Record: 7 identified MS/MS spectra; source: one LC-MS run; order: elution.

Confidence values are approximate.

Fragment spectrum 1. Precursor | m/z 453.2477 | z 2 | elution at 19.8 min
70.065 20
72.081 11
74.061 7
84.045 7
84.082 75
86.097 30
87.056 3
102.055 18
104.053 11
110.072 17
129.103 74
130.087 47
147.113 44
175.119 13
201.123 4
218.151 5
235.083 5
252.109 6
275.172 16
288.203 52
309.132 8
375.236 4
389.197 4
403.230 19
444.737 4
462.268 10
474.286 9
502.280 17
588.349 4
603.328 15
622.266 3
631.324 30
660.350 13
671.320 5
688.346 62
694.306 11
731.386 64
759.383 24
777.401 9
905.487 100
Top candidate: RMTLEGAK
Assignment confidence: high
Bond coverage: 5 of 7
What each peak is:
ion	m/z
imm T	74.061
imm E-H2O	84.045
imm K-NH3	84.082
imm L/I	86.097
imm E	102.055
imm M	104.053
y1-H2O	129.103
y1-NH3	130.087
y1	147.113
y2-NH3	201.123
y2	218.151
y3	275.172
b3	389.197
precursor-NH3 2+	444.737
a4	474.286
b4	502.280
a5	603.328
b5	631.324
a6	660.350
b6-NH3	671.320
b6	688.346
a7	731.386
b7	759.383
precursor	905.487

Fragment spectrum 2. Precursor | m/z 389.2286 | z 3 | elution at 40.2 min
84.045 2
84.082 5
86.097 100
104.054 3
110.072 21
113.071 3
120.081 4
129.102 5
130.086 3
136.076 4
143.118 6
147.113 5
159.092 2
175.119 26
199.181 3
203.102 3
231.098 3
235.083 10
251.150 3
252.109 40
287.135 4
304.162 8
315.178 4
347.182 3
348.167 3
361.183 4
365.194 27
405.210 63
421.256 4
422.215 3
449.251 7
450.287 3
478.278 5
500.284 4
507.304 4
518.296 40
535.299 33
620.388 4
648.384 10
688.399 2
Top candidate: NHLIGIITER
Assignment confidence: high
Bond coverage: 8 of 9
What each peak is:
ion	m/z
imm E-H2O	84.045
imm L/I	86.097
imm H	110.072
y1	175.119
int. TE-CO	203.102
int. TE	231.098
b2-NH3	235.083
int. HL	251.150
b2	252.109
y2-NH3	287.135
y2	304.162
b3-H2O	347.182
b3-NH3	348.167
b3	365.194
y3	405.210
int. HLIG	421.256
b4	478.278
y4-H2O	500.284
a5	507.304
y4	518.296
b5	535.299
a6	620.388
b6	648.384
y6	688.399

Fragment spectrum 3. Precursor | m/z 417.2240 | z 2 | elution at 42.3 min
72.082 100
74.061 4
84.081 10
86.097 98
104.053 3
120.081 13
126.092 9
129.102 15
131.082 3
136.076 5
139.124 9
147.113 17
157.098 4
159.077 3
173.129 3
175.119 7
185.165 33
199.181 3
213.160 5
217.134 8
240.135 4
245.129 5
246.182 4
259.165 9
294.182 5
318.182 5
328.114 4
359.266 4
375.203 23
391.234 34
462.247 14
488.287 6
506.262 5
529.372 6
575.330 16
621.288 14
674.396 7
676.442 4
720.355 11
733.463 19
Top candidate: LVDDPFK
Assignment confidence: high
Bond coverage: 6 of 6
What each peak is:
ion	m/z
imm V	72.082
imm K-NH3	84.081
imm L/I	86.097
imm F	120.081
y1-H2O	129.102
y1	147.113
a2	185.165
b2	213.160
int. PF-CO	217.134
int. PF	245.129
y2	294.182
int. DDP	328.114
y3	391.234
y4	506.262
y5	621.288
y6	720.355

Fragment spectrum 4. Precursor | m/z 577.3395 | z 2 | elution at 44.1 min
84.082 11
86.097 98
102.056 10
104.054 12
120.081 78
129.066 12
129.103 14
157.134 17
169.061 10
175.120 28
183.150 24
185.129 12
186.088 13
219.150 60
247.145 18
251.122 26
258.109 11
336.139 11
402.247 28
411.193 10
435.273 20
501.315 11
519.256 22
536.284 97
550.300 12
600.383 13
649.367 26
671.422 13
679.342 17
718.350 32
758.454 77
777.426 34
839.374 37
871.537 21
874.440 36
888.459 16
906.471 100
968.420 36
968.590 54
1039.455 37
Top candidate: GQPLSAVVLNR
Assignment confidence: high
Bond coverage: 8 of 10
What each peak is:
ion	m/z
imm L/I	86.097
b2-NH3	169.061
y1	175.120
b2	186.088
y3	402.247
y4	501.315
b6-H2O	536.284
y5	600.383
y6	671.422
y7	758.454
y8	871.537
y9	968.590

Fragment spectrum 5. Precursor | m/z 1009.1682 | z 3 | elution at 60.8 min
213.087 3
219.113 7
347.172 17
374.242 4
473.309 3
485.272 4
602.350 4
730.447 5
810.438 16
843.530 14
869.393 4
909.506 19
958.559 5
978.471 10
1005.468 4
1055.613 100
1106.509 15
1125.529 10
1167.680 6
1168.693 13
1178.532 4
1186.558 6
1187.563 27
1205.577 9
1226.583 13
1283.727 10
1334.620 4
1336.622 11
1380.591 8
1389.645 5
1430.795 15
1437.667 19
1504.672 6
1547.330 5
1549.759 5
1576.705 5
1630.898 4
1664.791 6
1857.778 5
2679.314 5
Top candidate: FAQMSDTQENKDSIFDIPDIKENLVK
Assignment confidence: fairly high
Bond coverage: 12 of 25
What each peak is:
ion	m/z
int. PD	213.087
b2	219.113
b3	347.172
y4	473.309
int. IKEN	485.272
y5	602.350
y6	730.447
y7	843.530
y8	958.559
y9	1055.613
y10	1168.693
y11	1283.727
y12	1430.795
y14	1630.898
y23	2679.314

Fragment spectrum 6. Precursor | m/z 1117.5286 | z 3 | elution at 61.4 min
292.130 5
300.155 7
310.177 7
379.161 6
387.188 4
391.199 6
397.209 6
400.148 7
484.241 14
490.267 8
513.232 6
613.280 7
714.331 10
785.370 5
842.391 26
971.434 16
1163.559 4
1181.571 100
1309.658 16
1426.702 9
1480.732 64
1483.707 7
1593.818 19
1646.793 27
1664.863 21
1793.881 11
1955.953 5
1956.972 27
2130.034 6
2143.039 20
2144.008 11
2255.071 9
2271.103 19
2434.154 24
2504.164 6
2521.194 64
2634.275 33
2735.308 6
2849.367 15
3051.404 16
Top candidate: AEVSDGGTLSYQWYEAIGNKPIEGATESSYK
Assignment confidence: high
Bond coverage: 24 of 30
What each peak is:
ion	m/z
int. YQ	292.130
b3	300.155
y2	310.177
int. SYQ	379.161
b4	387.188
y3	397.209
y4	484.241
y5	613.280
y6	714.331
y7	785.370
y8	842.391
y9	971.434
y11-H2O	1163.559
y11	1181.571
y12	1309.658
y14	1480.732
y15	1593.818
y16	1664.863
y17	1793.881
y18	1956.972
y19	2143.039
y20	2271.103
y21	2434.154
y22-NH3	2504.164
y22	2521.194
y23	2634.275
y24	2735.308
y26	2849.367
y28	3051.404

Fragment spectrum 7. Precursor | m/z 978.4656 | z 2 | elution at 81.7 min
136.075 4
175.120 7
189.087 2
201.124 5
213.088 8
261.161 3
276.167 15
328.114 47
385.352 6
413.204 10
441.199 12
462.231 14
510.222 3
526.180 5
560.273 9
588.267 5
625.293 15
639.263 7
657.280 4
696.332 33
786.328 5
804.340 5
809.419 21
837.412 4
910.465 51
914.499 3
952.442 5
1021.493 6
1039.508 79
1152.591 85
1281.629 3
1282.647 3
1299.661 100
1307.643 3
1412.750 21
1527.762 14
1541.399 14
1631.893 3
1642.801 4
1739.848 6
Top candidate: DTPDDLFLETLAYGETR
Assignment confidence: high
Bond coverage: 14 of 16
What each peak is:
ion	m/z
imm Y	136.075
y1	175.120
a2	189.087
int. PD	213.088
int. LF	261.161
y2	276.167
int. PDD	328.114
int. PDDL	441.199
y4	462.231
b5-H2O	526.180
int. PDDLF	588.267
y5	625.293
b6-H2O	639.263
b6	657.280
y6	696.332
b7-H2O	786.328
b7	804.340
y7	809.419
y8	910.465
y9-H2O	1021.493
y9	1039.508
y10	1152.591
y11	1299.661
y12	1412.750
y13	1527.762
y14	1642.801
y15	1739.848

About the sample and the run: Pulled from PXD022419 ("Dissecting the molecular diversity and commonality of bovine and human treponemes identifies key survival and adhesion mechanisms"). Sample details: organism: Treponema phagedenis; material: cell pellet. Protease for the digest: trypsin. MS used: Q Exactive.